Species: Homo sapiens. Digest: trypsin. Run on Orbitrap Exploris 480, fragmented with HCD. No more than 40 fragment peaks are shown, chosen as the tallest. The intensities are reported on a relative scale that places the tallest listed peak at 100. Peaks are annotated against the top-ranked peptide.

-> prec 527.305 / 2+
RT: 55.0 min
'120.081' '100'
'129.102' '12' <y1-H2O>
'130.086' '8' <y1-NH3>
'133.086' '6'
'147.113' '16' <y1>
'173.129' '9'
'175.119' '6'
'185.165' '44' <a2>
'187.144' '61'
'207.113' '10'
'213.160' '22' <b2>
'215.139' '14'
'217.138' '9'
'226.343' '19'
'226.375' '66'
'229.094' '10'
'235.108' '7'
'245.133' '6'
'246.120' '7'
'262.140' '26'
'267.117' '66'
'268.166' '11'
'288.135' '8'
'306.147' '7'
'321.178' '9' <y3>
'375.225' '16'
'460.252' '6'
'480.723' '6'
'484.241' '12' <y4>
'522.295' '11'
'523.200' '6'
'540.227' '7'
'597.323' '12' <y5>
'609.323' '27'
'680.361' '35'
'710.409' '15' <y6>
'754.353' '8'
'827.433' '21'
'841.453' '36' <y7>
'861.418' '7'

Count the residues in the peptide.
9 residues long.

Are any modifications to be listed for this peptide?
Negative.

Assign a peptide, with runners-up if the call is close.
VLMLLYSSK, probability 0.99

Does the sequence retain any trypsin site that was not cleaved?
No missed sites.

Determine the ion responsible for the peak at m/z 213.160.
Peak at m/z 213.160, assigned b2: the first 2 residues (VL), charge 1+.